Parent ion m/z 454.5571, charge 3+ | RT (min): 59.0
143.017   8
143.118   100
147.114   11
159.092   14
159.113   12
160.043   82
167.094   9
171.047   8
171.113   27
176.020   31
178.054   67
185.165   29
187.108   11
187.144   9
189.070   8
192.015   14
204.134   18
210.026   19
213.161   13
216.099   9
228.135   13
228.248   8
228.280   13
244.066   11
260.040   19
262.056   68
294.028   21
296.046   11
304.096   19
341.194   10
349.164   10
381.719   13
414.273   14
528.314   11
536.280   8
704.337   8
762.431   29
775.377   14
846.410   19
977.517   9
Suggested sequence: IGMDVAASEFH[Carbamidomethyl]K [0.65]; else IGMDVAASEFHK[Carbamidomethyl] [0.05]; else another sequence or form [0.30]
The site of the modification is ambiguous.
Precursor neutral mass: 1360.649 Da
Ion assignments (best match): y1 = 147.114, y2 = 341.194, y5 = 704.337, y6 = 775.377, y7 = 846.410, b2 = 171.113, a2 = 143.118, int(GMD) = 304.096

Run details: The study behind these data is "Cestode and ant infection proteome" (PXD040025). Sample source (organism): Temnothorax nylanderi. Proteolysis was carried out with trypsin. The peptide ions were fragmented by HCD; the mass spectrometer was Q Exactive HF.